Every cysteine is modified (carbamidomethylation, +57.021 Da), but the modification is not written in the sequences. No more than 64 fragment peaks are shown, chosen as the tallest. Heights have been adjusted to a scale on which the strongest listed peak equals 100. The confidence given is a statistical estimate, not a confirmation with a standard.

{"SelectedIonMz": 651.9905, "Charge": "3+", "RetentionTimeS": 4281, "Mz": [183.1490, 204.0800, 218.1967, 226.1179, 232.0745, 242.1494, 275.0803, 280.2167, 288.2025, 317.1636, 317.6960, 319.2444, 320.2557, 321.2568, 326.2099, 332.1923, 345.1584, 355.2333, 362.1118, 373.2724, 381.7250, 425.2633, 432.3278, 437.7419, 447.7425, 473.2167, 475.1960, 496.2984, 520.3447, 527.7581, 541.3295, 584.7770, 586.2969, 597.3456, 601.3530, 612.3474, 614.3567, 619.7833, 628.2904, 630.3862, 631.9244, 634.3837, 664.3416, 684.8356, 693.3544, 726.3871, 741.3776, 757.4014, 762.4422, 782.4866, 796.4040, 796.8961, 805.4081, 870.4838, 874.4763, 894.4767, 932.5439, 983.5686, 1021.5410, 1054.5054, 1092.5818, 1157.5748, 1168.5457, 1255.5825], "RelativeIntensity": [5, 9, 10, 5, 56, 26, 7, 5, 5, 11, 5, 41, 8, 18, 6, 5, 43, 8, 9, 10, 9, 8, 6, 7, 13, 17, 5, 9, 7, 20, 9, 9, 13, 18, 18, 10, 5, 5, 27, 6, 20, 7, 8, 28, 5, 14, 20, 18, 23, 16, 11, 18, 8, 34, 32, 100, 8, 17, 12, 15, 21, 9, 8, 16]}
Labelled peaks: 288.20 = y2 +LR | 425.26 = y3 +H | 496.30 = y4 +A | 597.35 = y5 +T | 726.39 = y6 +E | 894.48 = y8 +PA | 447.74 = y8(2+) | 1054.51 = y9 +C | 527.76 = y9(2+) | 1168.55 = y10 +N | 584.78 = y10(2+) | 1255.58 = y11 +S | 628.29 = y11(2+) | 684.84 = y12(2+) +L | 741.38 = y13(2+) +L | 805.41 = y14(2+) +Q | 232.07 = b2 +[Carbamyl]-GM | 345.16 = b3 +L | 473.22 = b4 +Q | 586.30 = b5 +L | 619.78 = y11-NH3(2+) | 796.40 = y14-H2O(2+) | 796.90 = y14-NH3(2+) | 204.08 = a2 | 317.16 = a3 | 242.15 = LQ internal | 275.08 = NC internal | 355.23 = LQL internal | 362.11 = SNC internal | 475.20 = LSNC internal
Match: [Carbamyl]-GMLQLLSNCPAETAHLR (very high, 99%)
Modifications: carbamylation on the N-terminus
Molecular formula: C81H136N26O26S2
Monoisotopic mass: 1952.9561 Da
Error: -3.3 ppm
Intensity explained: 57%
Cleavages seen: 13 of 16
Order not shown by the fragments: G1-M2, P10-A11, L16-R17

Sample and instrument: Biological source: Homo sapiens. Sample details: strain: BT-474; material: cultured breast cancer cells; extract: full proteome, hydrophilic strong anion exchange fractionation; fraction: 5. Protein digestion was performed with trypsin. Precursors were fragmented using HCD.